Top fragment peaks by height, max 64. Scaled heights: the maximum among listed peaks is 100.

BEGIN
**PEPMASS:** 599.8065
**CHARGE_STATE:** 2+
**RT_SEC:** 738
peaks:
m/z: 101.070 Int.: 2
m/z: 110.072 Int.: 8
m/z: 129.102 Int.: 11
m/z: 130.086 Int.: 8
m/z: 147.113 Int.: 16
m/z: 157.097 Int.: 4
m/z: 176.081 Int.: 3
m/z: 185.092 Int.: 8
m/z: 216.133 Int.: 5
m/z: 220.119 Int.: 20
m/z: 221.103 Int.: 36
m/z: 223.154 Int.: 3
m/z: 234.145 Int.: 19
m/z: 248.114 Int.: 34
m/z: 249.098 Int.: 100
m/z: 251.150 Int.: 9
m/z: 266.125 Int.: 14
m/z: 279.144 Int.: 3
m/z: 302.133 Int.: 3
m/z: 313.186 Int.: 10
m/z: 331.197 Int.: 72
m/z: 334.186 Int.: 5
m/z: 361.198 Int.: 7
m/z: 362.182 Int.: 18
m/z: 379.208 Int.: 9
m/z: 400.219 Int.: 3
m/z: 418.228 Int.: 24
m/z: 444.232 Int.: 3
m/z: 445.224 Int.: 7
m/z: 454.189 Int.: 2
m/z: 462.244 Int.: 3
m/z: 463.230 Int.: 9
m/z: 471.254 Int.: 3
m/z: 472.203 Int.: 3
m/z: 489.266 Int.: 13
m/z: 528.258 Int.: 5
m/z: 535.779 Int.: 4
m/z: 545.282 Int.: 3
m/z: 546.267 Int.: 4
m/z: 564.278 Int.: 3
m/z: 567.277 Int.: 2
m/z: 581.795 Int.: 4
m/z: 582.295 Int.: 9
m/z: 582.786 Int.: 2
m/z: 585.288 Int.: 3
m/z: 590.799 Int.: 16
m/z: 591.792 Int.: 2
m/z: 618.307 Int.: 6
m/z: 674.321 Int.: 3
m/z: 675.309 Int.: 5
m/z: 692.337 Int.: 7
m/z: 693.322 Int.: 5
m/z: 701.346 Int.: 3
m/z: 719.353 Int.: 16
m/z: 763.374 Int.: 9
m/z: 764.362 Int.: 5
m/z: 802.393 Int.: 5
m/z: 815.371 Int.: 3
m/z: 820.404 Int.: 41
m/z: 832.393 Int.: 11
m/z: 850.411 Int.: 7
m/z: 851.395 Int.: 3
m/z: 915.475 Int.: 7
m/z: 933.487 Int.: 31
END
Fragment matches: y1 +K 147.11; y2 +S 234.15; y3 +P 331.20; y4 +S 418.23; y5 +A 489.27; y6 +E 618.31; y7 +T 719.35; y8 +T 820.40; y9 +L 933.49; y10 2+ +H 535.78; b2 +QH 266.13; b3 +L 379.21; y1-H2O 129.10; y1-NH3 130.09; y2-H2O 216.13; y3-H2O 313.19; y4-H2O 400.22; y5-H2O 471.25; y7-H2O 701.35; y8-H2O 802.39; y9-H2O 915.48; b2-H2O 248.11; b2-NH3 249.10; b3-H2O 361.20; b3-NH3 362.18; b4-H2O 462.24; b4-NH3 463.23; b5-NH3 564.28; b6-H2O 692.34; b6-NH3 693.32; b7-H2O 763.37; b7-NH3 764.36; b8-H2O 850.41; b8-NH3 851.40; a1 101.07; parent-H2O 2+ 590.80; internal-SP-CO 157.10; internal-SP 185.09; internal-HL-CO 223.15; internal-HL 251.15; internal-TEA 302.13; H immonium 110.07
Peptide: QHLTTEASPSK (0.99)
Mods: none
Chemical formula: C50H83N15O19
Theoretical neutral mass: 1197.5990 Da
Matched intensity: 81%
Bond coverage: 10 of 10
Observed mass: 1197.598 Da

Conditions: Experimental condition: run type: standard. Fragmentation used: HCD. The sample consists of synthetic peptides.